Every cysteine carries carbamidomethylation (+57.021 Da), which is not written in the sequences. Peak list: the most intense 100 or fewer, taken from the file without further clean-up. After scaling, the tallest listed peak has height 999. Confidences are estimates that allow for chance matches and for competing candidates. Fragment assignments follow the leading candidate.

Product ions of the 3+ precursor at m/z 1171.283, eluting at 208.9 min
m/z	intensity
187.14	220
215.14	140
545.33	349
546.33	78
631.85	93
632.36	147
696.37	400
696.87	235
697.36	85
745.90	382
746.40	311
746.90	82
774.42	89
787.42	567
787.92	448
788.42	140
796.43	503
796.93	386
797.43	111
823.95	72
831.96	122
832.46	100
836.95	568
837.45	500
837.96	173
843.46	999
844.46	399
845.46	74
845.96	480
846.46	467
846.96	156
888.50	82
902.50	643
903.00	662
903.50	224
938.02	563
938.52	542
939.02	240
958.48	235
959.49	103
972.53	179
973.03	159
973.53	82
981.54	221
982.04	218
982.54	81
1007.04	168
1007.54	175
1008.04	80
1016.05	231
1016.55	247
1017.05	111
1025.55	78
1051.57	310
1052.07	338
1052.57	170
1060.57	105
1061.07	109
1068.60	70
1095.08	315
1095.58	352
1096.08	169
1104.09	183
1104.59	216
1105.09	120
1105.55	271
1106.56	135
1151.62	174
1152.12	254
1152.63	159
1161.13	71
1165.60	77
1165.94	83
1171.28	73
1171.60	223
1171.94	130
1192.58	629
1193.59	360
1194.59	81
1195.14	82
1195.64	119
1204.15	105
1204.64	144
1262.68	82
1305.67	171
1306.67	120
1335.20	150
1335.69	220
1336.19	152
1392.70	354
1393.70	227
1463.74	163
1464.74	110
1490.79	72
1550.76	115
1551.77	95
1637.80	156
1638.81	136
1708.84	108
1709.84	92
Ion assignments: 545.33 y5, 632.36 y6 +S, 843.46 y8 +PN, 958.48 y9 +D, 1105.55 y10 +F, 1192.58 y11 +S, 1305.67 y12 +I, 1392.70 y13 +S, 1463.74 y14 +A, 1550.76 y15 +S, 1637.80 y16 +S, 1708.84 y17 +A, 215.14 b2 +TI, 1068.60 b9, 1262.68 b11 +GH, 631.85 b11²⁺, 696.37 b12²⁺ +E, 1490.79 b13 +V, 745.90 b13²⁺, 796.43 b14²⁺ +T, 845.96 b15²⁺ +V, 902.50 b16²⁺ +L, 938.02 b17²⁺ +A, 981.54 b18²⁺ +S, 1060.57 b20²⁺ +SA, 1104.09 b21²⁺ +S, 1204.15 b23²⁺ +IS, 1335.20 b25²⁺ +FD, 787.42 b14-H2O²⁺, 836.95 b15-H2O²⁺, 972.53 b18-H2O²⁺, 1016.05 b19-H2O²⁺, 1095.08 b21-H2O²⁺, 1151.62 b22-H2O²⁺, 1195.14 b23-H2O²⁺, 187.14 a2, 1165.60 parent-NH3³⁺, 1171.28 parent³⁺, 546.33 y5 M+1, 696.87 b12²⁺ M+1, 697.36 b12²⁺ M+2, 746.40 b13²⁺ M+1, 746.90 b13²⁺ M+2, 787.92 b14-H2O²⁺ M+1, 788.42 b14-H2O²⁺ M+2, 796.93 b14²⁺ M+1, 797.43 b14²⁺ M+2, 837.45 b15-H2O²⁺ M+1, 837.96 b15-H2O²⁺ M+2, 844.46 y8 M+1, 845.46 y8 M+2, 846.46 b15²⁺ M+1, 846.96 b15²⁺ M+2, 903.00 b16²⁺ M+1, 903.50 b16²⁺ M+2, 938.52 b17²⁺ M+1, 939.02 b17²⁺ M+2, 959.49 y9 M+1, 973.03 b18-H2O²⁺ M+1, 973.53 b18-H2O²⁺ M+2, 982.04 b18²⁺ M+1, 982.54 b18²⁺ M+2, 1016.55 b19-H2O²⁺ M+1, 1017.05 b19-H2O²⁺ M+2, 1061.07 b20²⁺ M+1, 1095.58 b21-H2O²⁺ M+1, 1096.08 b21-H2O²⁺ M+2, 1104.59 b21²⁺ M+1, 1105.09 b21²⁺ M+2, 1106.56 y10 M+1, 1152.12 b22-H2O²⁺ M+1, 1152.63 b22-H2O²⁺ M+2, 1165.94 parent-NH3³⁺ M+1, 1193.59 y11 M+1, 1194.59 y11 M+2, 1195.64 b23-H2O²⁺ M+1, 1204.64 b23²⁺ M+1, 1306.67 y12 M+1, 1335.69 b25²⁺ M+1, 1336.19 b25²⁺ M+2, 1393.70 y13 M+1, 1464.74 y14 M+1, 1551.77 y15 M+1, 1638.81 y16 M+1, 1709.84 y17 M+1
Best candidate: TILDELVQRGHEVTVLASSASISFDPNSPSTLK (99%)
Chemical formula: C153H251N41O53; Explained intensity: 90%; Bonds covered: 19 of 32; Source protein: UDP-glucuronosyltransferase 2B4 (UGT2B4, P06133); Position in protein: 41-73; Measured neutral mass: 3510.827 Da

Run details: Sample organism: Homo sapiens. Sample details: method: Q Exactive, LC-MS/MS. Digestion protease: trypsin. Fragmentation method: HCD.